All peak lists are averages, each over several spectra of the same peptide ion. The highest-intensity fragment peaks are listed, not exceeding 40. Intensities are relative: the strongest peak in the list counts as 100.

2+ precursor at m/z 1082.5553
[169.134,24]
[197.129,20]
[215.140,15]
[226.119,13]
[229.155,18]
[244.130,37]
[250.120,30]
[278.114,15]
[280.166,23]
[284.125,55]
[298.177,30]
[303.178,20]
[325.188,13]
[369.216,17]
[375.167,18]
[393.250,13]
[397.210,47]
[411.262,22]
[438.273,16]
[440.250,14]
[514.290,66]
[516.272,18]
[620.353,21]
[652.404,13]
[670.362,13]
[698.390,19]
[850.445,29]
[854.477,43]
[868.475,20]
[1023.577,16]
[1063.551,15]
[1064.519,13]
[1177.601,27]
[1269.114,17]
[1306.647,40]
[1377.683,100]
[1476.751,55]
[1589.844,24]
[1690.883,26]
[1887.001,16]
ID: NYPVTLVAENNVTEGFIAGR (prob. 99%)
Modified residues: none
Elemental formula: C96H150N26O31
Calculated mass: 2163.0960 Da
Intensity explained: 55%
Bond coverage: 12 of 19
Organism: Escherichia coli
Fragment ions: y3 at 303.18, y6 at 620.35, y8 at 850.45, y10 at 1063.55, y11 at 1177.60, y12 at 1306.65, y13 at 1377.68, y14 at 1476.75, y15 at 1589.84, y16 at 1690.88, y18 at 1887.00, b2 at 278.11, b3 at 375.17, b6-18 at 670.36, a2 at 250.12, internal PV-28 at 169.13, internal PV at 197.13, internal TL at 215.14, internal PVT-18 at 280.17, internal PVT at 298.18, internal PVTL at 411.26

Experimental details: Species of origin: Escherichia coli. The fragmentation method was HCD.